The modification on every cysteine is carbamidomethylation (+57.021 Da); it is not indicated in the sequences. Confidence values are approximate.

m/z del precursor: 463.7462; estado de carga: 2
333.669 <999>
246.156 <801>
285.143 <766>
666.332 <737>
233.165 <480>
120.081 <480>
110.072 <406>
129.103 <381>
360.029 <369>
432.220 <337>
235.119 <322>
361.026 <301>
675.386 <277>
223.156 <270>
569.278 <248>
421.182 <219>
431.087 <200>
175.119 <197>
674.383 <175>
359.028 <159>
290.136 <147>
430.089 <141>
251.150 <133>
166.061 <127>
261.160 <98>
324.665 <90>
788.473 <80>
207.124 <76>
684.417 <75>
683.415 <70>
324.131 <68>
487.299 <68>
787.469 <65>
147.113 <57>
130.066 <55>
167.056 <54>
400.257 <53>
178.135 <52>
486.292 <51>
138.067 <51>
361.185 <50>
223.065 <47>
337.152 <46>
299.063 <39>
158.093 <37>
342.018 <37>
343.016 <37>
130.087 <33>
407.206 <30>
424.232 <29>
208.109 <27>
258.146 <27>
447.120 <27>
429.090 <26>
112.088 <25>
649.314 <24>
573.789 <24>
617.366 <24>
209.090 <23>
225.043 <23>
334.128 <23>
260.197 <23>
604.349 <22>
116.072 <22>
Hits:
1) LFPHADAR (prob. 0.99)
Precursor mass error: +0.9 ppm
Cleavages seen: 7 of 7
Protein: Putative NADH dehydrogenase/NAD(P)H nitroreductase C7S16_4427 (C7S16_4427, A0AAW9CN76)
Taxon: Burkholderia thailandensis
Observed mass: 925.478 Da
Peaks accounted for: imm(H) = 110.072, imm(R-NH3) = 112.088, imm(F) = 120.081, y1-NH3 = 158.093, y1 = 175.119, internal PH-CO = 207.124, a2 = 233.165, internal PH = 235.119, y2 = 246.156, b2 = 261.160, y5++ = 285.143, internal HAD = 324.131, y6-H2O++ = 324.665, y6++ = 333.669, y3 = 361.185, y7++ = 407.206, internal PHAD = 421.182, y4 = 432.220, y5 = 569.278, y6 = 666.332

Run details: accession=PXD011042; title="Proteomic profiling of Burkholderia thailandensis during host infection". Species listed for the study: Homo sapiens and Burkholderia thailandensis. Recorded for this sample: extract: total lysate (input); fraction: gel band 9. The digest was prepared with trypsin. MS/MS acquired on Q Exactive.